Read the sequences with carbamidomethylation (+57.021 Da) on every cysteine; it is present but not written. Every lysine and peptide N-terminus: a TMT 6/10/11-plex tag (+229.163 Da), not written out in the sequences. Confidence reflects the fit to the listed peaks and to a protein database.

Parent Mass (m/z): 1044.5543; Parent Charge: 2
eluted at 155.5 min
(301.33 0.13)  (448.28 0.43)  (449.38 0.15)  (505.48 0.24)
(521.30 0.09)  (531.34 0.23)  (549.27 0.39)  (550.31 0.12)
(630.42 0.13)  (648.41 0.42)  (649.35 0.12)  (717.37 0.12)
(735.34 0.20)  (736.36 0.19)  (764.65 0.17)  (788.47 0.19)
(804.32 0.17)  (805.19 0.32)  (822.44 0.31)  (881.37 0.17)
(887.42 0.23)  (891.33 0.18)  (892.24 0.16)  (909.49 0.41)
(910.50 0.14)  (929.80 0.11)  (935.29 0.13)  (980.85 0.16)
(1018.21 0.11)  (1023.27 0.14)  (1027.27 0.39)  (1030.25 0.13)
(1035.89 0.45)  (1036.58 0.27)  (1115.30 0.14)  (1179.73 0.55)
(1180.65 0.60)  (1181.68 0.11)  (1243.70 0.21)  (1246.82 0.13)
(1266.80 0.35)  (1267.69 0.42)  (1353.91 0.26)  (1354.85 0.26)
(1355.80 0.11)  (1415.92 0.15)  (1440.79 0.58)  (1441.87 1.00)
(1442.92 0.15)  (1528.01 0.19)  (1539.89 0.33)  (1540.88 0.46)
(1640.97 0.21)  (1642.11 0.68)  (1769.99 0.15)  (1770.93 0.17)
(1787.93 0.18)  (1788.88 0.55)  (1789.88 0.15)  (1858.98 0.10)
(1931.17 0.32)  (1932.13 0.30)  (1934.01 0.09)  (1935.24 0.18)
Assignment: AFTVSSSPFFNLLESGR
Estimated confidence: 99%
Could also be: none
Modified residues: only the fixed ones
Elemental formula: C93[13C]4H147N22[15N]O28
Theoretical neutral mass: 2087.0890 Da
Intensity explained: 44%
Cleavages seen: 9 of 16
Order taken from the database: F2-T3, P8-F10, N11-L12, L13-E14, S15-R17
Matched peaks: 301.33 -> b1; 448.28 -> y4 or b2; 521.30 -> a3; 531.34 -> b3-H2O; 549.27 -> b3; 550.31 -> b3 isotope; 630.42 -> b4-H2O; 648.41 -> b4; 649.35 -> b4 isotope; 717.37 -> b5-H2O; 735.34 -> b5; 788.47 -> y7; 804.32 -> b6-H2O; 822.44 -> b6; 909.49 -> b7; 910.50 -> b7 isotope; 1035.89 -> parent-H2O 2+; 1179.73 -> y10; 1266.80 -> y11; 1353.91 -> y12; 1354.85 -> y12 isotope; 1440.79 -> y13; 1528.01 -> b12; 1539.89 -> y14; 1640.97 -> y15 or b13; 1769.99 -> b14; 1770.93 -> b14 isotope; 1787.93 -> y16

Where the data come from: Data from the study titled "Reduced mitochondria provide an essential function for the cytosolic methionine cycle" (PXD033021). The biological source of the sample is Paratrimastix pyriformis. The sample: material: cells; tmt channels: differential centrifugation subcellular fractions (LOPIT). The digestion used trypsin. Fragment spectra were generated by CID and measured on Orbitrap Fusion. Fragment masses are of low resolution, good to about 0.5 m/z.